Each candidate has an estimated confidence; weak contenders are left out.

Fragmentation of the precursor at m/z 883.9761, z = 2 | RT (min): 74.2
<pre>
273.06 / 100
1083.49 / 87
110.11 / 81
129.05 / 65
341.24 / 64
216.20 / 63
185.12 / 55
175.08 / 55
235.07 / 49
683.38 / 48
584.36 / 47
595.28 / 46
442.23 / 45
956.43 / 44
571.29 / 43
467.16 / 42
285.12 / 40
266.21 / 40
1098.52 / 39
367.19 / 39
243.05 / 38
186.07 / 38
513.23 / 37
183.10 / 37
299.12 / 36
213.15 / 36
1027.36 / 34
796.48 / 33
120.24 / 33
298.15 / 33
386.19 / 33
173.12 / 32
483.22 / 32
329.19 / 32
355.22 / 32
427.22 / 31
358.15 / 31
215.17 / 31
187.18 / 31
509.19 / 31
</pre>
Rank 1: SQGLNALSEAIVAATHKG 99%
Monoisotopic mass: 1765.9323 Da | Explained intensity: 40% | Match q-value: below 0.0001 | Observed mass: 1765.938 Da
Fragment annotation: 341.24 is y3; 442.23 is y4; 513.23 is y5; 584.36 is y6; 683.38 is y7; 796.48 is y8; 1083.49 is y11; 216.20 is b2; 273.06 is b3; 386.19 is b4; 571.29 is b6; 483.22 is b5-NH3; 110.11 is imm(H)

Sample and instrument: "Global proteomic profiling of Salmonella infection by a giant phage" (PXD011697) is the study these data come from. The sample was prepared from Salmonella phage SPN3US. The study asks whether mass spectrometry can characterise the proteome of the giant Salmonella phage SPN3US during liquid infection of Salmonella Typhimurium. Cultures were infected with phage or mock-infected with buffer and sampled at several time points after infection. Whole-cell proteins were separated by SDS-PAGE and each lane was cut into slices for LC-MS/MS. Experimental condition: material: cells; medium: M9CA medium with glucose. Proteolytic enzyme: trypsin. MS used: Orbitrap Fusion Lumos. Fragment masses are of low resolution, good to about 0.5 m/z.